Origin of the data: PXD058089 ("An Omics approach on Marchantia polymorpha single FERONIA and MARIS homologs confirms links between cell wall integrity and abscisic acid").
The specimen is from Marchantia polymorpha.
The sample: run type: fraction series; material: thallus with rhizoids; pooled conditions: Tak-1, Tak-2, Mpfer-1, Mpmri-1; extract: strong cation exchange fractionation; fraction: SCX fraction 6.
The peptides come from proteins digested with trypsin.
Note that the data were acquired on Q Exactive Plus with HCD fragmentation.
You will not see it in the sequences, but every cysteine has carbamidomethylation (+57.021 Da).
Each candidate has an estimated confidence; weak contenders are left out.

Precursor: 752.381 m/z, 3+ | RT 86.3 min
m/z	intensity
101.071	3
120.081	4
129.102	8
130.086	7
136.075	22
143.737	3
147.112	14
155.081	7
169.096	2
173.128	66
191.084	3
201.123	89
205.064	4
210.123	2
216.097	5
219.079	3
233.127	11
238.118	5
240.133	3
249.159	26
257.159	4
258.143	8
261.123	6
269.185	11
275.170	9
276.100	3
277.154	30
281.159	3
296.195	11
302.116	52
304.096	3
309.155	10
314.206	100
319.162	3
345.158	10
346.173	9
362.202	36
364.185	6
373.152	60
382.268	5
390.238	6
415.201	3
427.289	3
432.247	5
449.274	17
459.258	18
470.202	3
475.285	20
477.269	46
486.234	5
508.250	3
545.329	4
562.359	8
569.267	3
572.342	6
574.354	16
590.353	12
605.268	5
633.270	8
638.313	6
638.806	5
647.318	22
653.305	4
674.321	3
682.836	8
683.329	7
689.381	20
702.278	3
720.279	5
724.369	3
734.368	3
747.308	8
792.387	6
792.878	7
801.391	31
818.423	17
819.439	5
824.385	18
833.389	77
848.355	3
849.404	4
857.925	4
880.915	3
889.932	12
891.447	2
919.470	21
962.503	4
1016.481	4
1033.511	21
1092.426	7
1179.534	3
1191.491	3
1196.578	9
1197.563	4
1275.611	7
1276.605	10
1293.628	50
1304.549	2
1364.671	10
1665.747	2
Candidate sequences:
#1 SLLYIPGM(ox)APYNTEDVLSQK [almost certain, 99%]
Bond coverage: 16 of 19; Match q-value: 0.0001; Neutral mass: 2254.121 Da; Stretches of unproven order: S1-L2, P6-M8
Peak assignments: 101.071 immonium Q, 129.102 y1-H2O, 130.086 y1-NH3, 136.075 immonium Y, 147.112 y1, 155.081 internal-PG, 169.096 internal-AP, 173.128 a2, 191.084 internal-M(ox)A-CO, 201.123 b2, 205.064 internal-GM(ox), 216.097 internal-NT, 219.079 internal-M(ox)A, 233.127 internal-PY-CO, 249.159 internal-LY-CO, 257.159 y2-H2O, 258.143 y2-NH3, 261.123 internal-PY, 275.170 y2, 276.100 internal-GM(ox)A, 277.154 internal-LY, 296.195 b3-H2O, 302.116 internal-PGM(ox), 314.206 b3, 362.202 y3, 373.152 internal-PGM(ox)A, 390.238 internal-LLY, 415.201 internal-IPGM(ox), 449.274 a4, 459.258 b4-H2O, 470.202 internal-PGM(ox)AP, 475.285 y4, 477.269 b4, 508.250 y9-H2O(2+), 562.359 a5, 572.342 b5-H2O, 574.354 y5, 590.353 b5, 633.270 internal-PGM(ox)APY, 638.313 y11-H2O(2+), 638.806 y11-NH3(2+), 647.318 y11(2+), 674.321 y12-NH3(2+), 682.836 y12(2+), 689.381 y6, 720.279 internal-PYNTED, 801.391 y7-NH3, 818.423 y7, 824.385 y15-H2O(2+), 833.389 y15(2+), 889.932 y16(2+), 919.470 y8, 962.503 b9, 1016.481 y9-NH3, 1033.511 y9, 1196.578 y10, 1275.611 y11-H2O, 1276.605 y11-NH3, 1293.628 y11, 1364.671 y12